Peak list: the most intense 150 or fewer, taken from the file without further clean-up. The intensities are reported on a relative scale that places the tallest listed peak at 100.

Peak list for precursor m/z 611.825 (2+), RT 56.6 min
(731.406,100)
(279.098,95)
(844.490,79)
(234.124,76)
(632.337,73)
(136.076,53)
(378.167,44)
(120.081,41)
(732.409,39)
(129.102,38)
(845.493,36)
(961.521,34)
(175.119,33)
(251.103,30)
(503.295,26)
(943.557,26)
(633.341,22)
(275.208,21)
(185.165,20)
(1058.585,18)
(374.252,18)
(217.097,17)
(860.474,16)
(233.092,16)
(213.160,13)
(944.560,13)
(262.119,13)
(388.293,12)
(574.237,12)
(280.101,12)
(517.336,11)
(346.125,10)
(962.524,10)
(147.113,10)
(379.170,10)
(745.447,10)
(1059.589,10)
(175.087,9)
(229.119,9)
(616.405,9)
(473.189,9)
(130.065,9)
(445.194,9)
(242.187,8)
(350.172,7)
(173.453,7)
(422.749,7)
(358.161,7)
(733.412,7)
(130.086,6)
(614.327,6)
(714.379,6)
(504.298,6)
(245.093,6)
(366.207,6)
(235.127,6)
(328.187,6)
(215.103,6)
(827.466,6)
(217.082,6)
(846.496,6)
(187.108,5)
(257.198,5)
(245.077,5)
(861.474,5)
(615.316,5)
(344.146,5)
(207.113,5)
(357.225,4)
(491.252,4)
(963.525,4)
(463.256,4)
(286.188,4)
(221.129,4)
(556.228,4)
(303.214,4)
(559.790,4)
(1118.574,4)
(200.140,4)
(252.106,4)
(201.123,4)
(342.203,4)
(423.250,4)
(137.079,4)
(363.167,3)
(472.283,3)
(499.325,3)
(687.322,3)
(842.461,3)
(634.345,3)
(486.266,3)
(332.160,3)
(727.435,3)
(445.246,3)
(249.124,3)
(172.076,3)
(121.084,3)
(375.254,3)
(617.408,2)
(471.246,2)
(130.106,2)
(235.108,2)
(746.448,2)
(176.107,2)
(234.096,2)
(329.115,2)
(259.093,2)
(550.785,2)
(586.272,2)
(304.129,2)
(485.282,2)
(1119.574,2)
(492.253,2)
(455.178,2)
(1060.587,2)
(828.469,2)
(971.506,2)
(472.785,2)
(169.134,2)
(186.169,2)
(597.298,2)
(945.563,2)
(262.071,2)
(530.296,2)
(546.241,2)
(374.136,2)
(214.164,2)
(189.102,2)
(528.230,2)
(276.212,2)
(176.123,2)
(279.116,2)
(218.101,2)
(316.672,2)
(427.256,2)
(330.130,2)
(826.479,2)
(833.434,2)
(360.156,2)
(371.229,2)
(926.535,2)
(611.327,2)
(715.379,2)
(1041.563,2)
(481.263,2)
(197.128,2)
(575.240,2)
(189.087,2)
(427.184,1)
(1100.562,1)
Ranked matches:
  NFTDEVEIKK, probability 0.90
Elemental formula: C54H87N13O19
Monoisotopic mass: 1221.6241 Da
Matched intensity: 27%
Backbone bonds with an ion: 8 of 9
Protein match: Ferredoxin family protein (HMPREF0397_1658, D5REM3)
Taxon: Fusobacterium nucleatum
Precursor neutral mass: 1221.635 Da
Order taken from the database: N1-F2
Fragment annotation: 147.113: y1 | 275.208: y2 | 388.293: y3 | 517.336: y4 | 616.405: y5 | 745.447: y6 | 860.474: y7 | 961.521: y8 | 481.263: y8^2 | 262.119: b2 | 363.167: b3 | 129.102: y1-H2O | 130.086: y1-NH3 | 257.198: y2-H2O | 499.325: y4-H2O | 727.435: y6-H2O | 842.461: y7-H2O | 245.093: b2-NH3 | 234.124: a2 | 342.203: int(VEI) | 344.146: int(DEV) | 346.125: int(TDE) | 358.161: int(EVE) | 371.229: int(EIK) | 445.194: int(TDEV) | 471.246: int(EVEI) | 473.189: int(DEVE) | 120.081: immonium F | 121.084: immonium F M+1 | 130.106: y1-H2O M+1 | 235.127: a2 M+1 | 276.212: y2 M+1 | 617.408: y5 M+1 | 746.448: y6 M+1 | 861.474: y7 M+1 | 962.524: y8 M+1 | 963.525: y8 M+2
Apparently also in the isolation window: YDVLVEEAKR (2+, m/z 611.33): 175.119: y1 | 279.098: b2 | 303.214: y2 | 374.252: y3 | 378.167: b3 | 491.252: b4 | 503.295: y4 | 632.337: y5 | 731.406: y6 | 844.490: y7 | 943.557: y8 | 1058.585: y9

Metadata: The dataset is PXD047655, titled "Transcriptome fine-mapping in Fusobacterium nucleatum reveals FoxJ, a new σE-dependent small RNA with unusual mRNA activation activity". The sample material stems from Fusobacterium nucleatum subsp. nucleatum ATCC 23726. The sample: strain: ATCC 23726; material: cells; genome: NZ_CP028109.1. Digestion of the proteins employed trypsin. The fragmentation method was HCD, and the measurements were made on Orbitrap Fusion.